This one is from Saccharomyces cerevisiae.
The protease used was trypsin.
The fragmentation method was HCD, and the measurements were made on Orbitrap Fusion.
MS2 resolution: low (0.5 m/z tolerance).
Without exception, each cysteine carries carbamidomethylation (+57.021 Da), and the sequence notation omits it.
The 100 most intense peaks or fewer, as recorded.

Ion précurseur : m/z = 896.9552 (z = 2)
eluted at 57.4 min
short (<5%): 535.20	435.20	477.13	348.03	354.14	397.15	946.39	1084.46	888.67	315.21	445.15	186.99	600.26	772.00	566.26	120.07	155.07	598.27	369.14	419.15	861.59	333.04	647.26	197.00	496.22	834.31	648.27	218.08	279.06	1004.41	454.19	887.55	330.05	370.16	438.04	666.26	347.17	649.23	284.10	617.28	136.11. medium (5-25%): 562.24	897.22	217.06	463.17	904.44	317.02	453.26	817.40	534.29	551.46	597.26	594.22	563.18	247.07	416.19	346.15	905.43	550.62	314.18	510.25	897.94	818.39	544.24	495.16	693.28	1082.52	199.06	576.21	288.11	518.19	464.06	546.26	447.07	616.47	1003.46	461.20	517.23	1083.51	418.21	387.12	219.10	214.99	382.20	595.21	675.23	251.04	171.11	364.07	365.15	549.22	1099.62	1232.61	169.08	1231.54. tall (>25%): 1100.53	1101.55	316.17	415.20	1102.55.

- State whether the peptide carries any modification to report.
  Affirmative: a heavy SILAC label on K17.

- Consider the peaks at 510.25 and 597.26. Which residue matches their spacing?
  The gap amounts to 87.01; the matching residue is serine (S) at residue mass 87.03.

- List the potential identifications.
  TDVVFMPVSGYSGANLK(+8)
Confidence: firm, 99%

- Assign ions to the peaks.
  155.07 y1
382.20 y3
453.26 y4
510.25 y5
597.26 y6
817.40 y8
904.44 y9
1003.46 y10
1100.53 y11
550.62 y11^2
1231.54 y12
217.06 b2
316.17 b3
415.20 b4
562.24 b5
693.28 b6
1082.52 y11-H2O
199.06 b2-H2O
397.15 b4-H2O
544.24 b5-H2O
675.23 b6-H2O
288.11 a3
387.12 a4
534.29 a5
120.07 imm(F)
136.11 imm(Y)
416.19 b4+i
454.19 y4+i
563.18 b5+i
598.27 y6+i
818.39 y8+i
905.43 y9+i
1004.41 y10+i
1101.55 y11+i